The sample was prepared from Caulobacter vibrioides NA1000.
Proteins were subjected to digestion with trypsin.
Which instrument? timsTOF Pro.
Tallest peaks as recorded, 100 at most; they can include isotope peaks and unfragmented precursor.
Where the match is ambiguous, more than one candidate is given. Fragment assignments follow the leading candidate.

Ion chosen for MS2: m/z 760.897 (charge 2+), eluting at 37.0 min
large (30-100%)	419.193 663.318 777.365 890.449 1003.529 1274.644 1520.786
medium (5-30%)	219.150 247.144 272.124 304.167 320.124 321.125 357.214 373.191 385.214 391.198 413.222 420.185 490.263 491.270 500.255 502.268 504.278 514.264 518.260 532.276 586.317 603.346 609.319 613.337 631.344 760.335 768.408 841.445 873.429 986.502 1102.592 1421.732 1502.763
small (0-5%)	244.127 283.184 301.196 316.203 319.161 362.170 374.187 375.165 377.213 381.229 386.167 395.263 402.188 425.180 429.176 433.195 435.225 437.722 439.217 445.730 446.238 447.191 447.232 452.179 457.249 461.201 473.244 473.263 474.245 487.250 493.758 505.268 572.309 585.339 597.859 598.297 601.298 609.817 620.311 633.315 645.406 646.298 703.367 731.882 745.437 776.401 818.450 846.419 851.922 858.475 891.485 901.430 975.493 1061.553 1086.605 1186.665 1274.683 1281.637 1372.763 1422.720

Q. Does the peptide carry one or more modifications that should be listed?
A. No.

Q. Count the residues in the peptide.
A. Length: 13 residues.

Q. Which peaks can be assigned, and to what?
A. 413.222 = y3 +THR, 500.255 = y4 +S, 663.318 = y5 +Y, 777.365 = y6 +N, 890.449 = y7 +L, 445.730 = y7^2, 1003.529 = y8 +I, 502.268 = y8^2, 1102.592 = y9 +V, 609.319 = y10^2 +D, 1274.644 = y11 +G, 1421.732 = y12 +F, 247.144 = b2 +VF, 304.167 = b3 +G, 419.193 = b4 +D, 518.260 = b5 +V, 631.344 = b6 +I, 858.475 = b8 +LN, 646.298 = y5-NH3, 873.429 = y7-NH3, 986.502 = y8-NH3, 493.758 = y8-NH3^2, 613.337 = b6-H2O, 841.445 = b8-NH3, 219.150 = a2, 391.198 = a4, 490.263 = a5, 603.346 = a6, 1520.786 = parent, 272.124 = internal GDV, 320.124 = internal FGD, 504.278 = internal ILNY, 321.125 = internal FGD iso1, 491.270 = a5 iso1, 609.817 = y10^2 iso1

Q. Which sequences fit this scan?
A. VFGDVILNYSTHR
Conf.: secure

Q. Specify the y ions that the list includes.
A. y3, y4, y5, y6, y7, y8, y9, y10, y11 and y12.

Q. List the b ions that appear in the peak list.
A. b2, b3, b4, b5, b6 and b8.

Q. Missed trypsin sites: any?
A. None were missed.